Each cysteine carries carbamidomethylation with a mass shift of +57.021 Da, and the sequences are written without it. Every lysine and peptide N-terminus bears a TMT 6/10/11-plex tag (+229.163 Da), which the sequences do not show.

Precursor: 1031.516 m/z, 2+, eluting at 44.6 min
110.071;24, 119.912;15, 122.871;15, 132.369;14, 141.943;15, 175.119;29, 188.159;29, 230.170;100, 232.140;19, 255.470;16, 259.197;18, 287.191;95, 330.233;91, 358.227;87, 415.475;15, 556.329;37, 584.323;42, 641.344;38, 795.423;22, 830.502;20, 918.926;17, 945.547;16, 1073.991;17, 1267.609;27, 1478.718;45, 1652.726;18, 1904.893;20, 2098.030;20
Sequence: GAPEGPGPSGGAQGGSIHSGR (90%)
Chemical formula: C82[13C]4H137N28[15N]O30
Explained intensity: 73%
Protein match: Sulfiredoxin-1 (SRXN1, Q9BYN0)
Position in protein: 17-37
Residues whose order the peaks leave open: P3-E4, P6-G7, P8-S19
What each peak is: 175.119 (y_1), 232.140 (y_2), 1267.609 (y_14), 1478.718 (y_17), 287.191 (b_1), 358.227 (b_2), 584.323 (b_4), 641.344 (b_5), 795.423 (b_7), 259.197 (a_1), 330.233 (a_2), 556.329 (a_4), 110.071 (imm(H)), 230.170 (tag ion)

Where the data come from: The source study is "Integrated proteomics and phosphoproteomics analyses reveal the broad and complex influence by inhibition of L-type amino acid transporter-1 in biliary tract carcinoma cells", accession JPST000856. The sample comes from Homo sapiens. Experimental condition: strain: KKU-100; material: biliary tract cancer cells; extract: whole proteome. Protein cleavage by trypsin. Spectra from Q Exactive.